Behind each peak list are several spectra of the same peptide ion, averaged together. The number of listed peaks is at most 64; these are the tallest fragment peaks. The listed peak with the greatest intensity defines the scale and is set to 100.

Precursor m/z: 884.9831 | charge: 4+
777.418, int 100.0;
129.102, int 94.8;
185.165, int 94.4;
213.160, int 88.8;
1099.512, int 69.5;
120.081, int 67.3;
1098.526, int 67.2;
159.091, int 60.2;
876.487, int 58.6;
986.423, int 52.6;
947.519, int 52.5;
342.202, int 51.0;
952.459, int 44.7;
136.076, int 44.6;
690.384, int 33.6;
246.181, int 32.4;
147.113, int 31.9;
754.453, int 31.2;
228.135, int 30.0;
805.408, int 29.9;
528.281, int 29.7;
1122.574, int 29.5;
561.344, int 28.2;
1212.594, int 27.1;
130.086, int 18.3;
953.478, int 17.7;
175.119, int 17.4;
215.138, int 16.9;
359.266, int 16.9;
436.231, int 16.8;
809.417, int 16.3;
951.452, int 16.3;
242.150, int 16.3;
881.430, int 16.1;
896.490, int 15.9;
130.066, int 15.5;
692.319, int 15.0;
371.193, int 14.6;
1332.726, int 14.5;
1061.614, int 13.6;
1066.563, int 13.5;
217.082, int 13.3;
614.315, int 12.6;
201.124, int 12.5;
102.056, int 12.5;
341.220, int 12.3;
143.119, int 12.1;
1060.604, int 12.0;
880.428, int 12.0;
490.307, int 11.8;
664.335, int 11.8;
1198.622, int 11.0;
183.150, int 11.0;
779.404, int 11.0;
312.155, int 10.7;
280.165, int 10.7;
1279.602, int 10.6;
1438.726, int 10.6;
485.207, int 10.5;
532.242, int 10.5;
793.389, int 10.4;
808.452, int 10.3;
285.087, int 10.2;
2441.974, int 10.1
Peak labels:
147.113 y_1
246.181 y_2
359.266 y_3
490.307 y_4
561.344 y_5
690.384 y_6
777.418 y_7
876.487 y_8
947.519 y_9
1060.604 y_10
213.160 b_2
342.202 b_3
528.281 b_4
754.453 b_6
129.102 y_1-18
130.086 y_1-17
185.165 a_2
201.124 int. LS
217.082 int. SE
371.193 int. VAEA
102.056 immonium E
159.091 immonium W
1061.614 y_10 M+1
Potential peptides:
  IVEWLLKPGN[+0.9840]LSC[+57.0215]APAIKDVAEALAVSEAMIVK (0.90)
Molecular formula: C160H266N38O47S2; Intensity explained: 51%; Backbone bonds with an ion: 14 of 32; From protein: HTH-type transcriptional regulator RpiR (rpiR, P0ACS7)

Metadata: Species of origin: Escherichia coli. The peptide ions were fragmented by HCD.